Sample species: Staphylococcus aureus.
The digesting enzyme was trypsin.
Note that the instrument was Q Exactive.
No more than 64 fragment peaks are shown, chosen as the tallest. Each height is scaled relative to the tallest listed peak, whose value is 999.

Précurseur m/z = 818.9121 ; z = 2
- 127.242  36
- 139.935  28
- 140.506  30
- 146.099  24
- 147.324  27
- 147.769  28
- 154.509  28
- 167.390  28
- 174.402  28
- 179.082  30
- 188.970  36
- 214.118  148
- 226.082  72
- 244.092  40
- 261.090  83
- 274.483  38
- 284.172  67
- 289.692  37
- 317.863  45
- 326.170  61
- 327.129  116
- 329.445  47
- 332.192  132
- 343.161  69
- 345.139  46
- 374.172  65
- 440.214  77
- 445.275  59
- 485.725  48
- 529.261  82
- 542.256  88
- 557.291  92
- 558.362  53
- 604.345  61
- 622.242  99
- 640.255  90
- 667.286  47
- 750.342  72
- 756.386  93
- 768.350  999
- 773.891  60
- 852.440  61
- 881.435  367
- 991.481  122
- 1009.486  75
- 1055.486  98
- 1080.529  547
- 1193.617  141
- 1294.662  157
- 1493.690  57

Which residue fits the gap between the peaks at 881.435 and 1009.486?
Peak-to-peak difference 128.051; matches glutamine (Q), residue mass 128.059.

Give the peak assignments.
- y2+ +HK, 284.172
- y4+ +EE, 542.256
- y6+ +PE, 768.350
- y7+ +I, 881.435
- y8+ +Q, 1009.486
- y9+ +A, 1080.529
- y10+ +L, 1193.617
- y11+ +T, 1294.662
- b2+ +VN, 214.118
- b3+ +E, 343.161
- b5+ +TL, 557.291
- b7+ +AQ, 756.386
- y6-H2O+, 750.342
- y8-H2O+, 991.481
- b8-NH3+, 852.440
- int(NE-H2O), 226.082
- int(NE), 244.092
- int(NET-H2O), 327.129
- int(NET), 345.139
- int(PEEEH), 622.242

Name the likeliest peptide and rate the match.
VNETLAQIPEEEHK - confident